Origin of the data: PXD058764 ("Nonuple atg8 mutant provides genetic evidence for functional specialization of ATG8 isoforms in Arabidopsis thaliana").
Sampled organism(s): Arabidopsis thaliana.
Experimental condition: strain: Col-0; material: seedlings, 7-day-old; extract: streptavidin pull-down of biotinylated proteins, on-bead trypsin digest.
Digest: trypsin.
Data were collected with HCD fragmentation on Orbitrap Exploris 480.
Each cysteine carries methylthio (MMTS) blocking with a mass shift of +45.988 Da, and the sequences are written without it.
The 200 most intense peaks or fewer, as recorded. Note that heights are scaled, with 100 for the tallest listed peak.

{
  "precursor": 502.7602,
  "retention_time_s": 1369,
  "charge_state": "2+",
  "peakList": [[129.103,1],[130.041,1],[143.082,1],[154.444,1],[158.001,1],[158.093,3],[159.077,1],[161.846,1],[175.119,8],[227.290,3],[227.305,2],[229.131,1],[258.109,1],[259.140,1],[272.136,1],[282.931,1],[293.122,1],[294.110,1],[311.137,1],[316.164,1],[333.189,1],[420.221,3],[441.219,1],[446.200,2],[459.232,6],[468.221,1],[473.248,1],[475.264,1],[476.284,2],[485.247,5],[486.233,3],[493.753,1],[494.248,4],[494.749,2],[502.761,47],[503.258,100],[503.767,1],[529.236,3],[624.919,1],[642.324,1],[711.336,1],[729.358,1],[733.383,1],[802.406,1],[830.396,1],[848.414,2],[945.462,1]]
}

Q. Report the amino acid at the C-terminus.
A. Arginine (R)

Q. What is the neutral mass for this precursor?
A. It comes to 1003.506 Da, via (m/z − 1.00728) × 2.

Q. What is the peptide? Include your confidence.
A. RDGAELSTR
Conf.: 99%

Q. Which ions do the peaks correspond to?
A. y1 175.119 | y4 476.284 | y7 733.383 | y8 848.414 | b2 272.136 | b5 529.236 | b6 642.324 | b7 729.358 | b8 830.396 | y1-NH3 158.093 | y2-NH3 259.140 | b7-H2O 711.336 | a8 802.406 | precursor-H2O 2+ 493.753 | precursor-NH3 2+ 494.248 | precursor 2+ 502.761 | int(GAE) 258.109 | precursor-NH3 2+ isotope 494.749

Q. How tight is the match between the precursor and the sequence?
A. The m/z should be 502.7596 in theory, so the error is +1.2 ppm.